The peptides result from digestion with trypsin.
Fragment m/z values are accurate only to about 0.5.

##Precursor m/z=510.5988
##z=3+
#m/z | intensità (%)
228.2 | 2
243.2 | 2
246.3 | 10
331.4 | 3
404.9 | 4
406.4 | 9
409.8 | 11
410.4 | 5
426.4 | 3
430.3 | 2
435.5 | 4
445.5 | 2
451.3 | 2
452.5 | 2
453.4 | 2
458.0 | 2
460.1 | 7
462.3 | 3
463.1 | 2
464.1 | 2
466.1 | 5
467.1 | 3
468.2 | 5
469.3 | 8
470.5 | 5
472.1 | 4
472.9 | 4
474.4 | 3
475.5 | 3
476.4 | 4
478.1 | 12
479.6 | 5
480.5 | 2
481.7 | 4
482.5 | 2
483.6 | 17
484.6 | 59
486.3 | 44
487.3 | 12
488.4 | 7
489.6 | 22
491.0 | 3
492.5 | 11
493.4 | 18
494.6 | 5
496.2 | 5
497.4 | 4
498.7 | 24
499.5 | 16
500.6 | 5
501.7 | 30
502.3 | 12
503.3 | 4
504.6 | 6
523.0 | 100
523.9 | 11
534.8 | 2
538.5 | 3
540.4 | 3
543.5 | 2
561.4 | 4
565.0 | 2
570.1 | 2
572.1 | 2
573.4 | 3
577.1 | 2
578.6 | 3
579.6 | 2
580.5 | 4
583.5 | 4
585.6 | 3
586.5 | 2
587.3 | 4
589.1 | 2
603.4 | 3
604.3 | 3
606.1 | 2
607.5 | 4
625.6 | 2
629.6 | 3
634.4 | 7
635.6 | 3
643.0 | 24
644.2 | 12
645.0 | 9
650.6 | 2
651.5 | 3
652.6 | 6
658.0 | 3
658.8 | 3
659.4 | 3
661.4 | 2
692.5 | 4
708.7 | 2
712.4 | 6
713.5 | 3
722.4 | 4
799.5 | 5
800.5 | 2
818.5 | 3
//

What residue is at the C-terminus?
Lysine, K.

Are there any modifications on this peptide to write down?
No reportable modification.

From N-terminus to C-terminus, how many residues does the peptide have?
It contains 13 residues.

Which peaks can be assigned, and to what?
{"246.3": "y_2", "603.4": "y_5", "818.5": "y_7", "409.8": "y_7^2", "523.0": "y_9^2", "243.2": "b_2", "486.3": "b_4", "712.4": "b_6", "799.5": "b_7", "643.0": "b_11^2", "487.3": "b_4 M+1", "713.5": "b_6 M+1", "800.5": "b_7 M+1"}

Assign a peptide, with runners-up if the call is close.
NQKDPESKEVEVK
Match confidence: 99%

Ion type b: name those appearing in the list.
b2, b4, b6, b7 and b11.

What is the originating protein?
cAMP-dependent protein kinase type II regulatory subunit (CGI_10014742, K1R158), residues 322 to 334 (other genes whose proteins hold it: 1).